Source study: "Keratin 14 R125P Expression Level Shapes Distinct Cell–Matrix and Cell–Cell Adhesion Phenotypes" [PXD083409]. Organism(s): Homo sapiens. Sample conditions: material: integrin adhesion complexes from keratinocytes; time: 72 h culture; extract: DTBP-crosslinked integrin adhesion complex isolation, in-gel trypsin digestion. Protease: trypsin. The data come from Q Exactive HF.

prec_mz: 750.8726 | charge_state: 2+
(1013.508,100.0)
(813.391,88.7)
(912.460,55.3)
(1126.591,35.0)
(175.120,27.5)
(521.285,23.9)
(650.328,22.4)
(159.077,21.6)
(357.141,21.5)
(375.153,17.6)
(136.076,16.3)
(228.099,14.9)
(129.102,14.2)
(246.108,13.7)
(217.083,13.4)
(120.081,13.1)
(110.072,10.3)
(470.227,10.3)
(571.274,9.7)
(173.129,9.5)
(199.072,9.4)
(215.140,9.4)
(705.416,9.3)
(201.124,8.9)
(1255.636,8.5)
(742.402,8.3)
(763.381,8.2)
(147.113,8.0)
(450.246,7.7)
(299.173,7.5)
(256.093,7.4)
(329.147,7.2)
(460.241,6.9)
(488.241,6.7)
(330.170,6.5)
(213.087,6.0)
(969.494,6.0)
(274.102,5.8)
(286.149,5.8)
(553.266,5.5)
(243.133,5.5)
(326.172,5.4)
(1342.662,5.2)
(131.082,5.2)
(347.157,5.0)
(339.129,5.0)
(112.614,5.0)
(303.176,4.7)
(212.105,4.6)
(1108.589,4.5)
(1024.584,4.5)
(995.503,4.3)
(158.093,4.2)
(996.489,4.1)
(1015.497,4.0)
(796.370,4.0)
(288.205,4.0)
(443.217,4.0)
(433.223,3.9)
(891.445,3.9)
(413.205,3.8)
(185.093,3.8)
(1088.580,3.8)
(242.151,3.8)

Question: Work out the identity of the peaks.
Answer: 175.120 [y1 +R], 303.176 [y2 +Q], 450.246 [y3 +F], 521.285 [y4 +A], 650.328 [y5 +E], 813.391 [y6 +Y], 912.460 [y7 +V], 1013.508 [y8 +T], 1126.591 [y9 +L], 1255.636 [y10 +E], 1342.662 [y11 +S], 159.077 [b2 +TG], 246.108 [b3 +S], 375.153 [b4 +E], 488.241 [b5 +L], 158.093 [y1-NH3], 286.149 [y2-NH3], 433.223 [y3-NH3], 796.370 [y6-NH3], 995.503 [y8-H2O], 996.489 [y8-NH3], 1108.589 [y9-H2O], 228.099 [b3-H2O], 357.141 [b4-H2O], 470.227 [b5-H2O], 571.274 [b6-H2O], 131.082 [a2], 347.157 [a4], 460.241 [a5], 173.129 [internal TV-CO], 199.072 [internal SE-H2O], 201.124 [internal TV], 215.140 [internal LT], 217.083 [internal SE], 243.133 [internal EL], 256.093 [internal GSE-H2O], 274.102 [internal GSE], 120.081 [immonium F], 136.076 [immonium Y]

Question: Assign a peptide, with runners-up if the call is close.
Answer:
1. TGSELTVYEAFQR: very high

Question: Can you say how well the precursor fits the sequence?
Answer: Error +3.3 ppm vs. calculated m/z 750.8701.

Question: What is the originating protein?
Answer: Isoform 3 of Dystonin (DST, Q03001-3), residues 2346 to 2358.

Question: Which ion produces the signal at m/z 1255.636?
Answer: The ion y10 accounts for m/z 1255.636: the last 10 residues (ELTVYEAFQR), charge 1+.

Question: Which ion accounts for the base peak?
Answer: You are looking at y8 at m/z 1013.508, which corresponds to the last 8 residues (TVYEAFQR), charge 1+.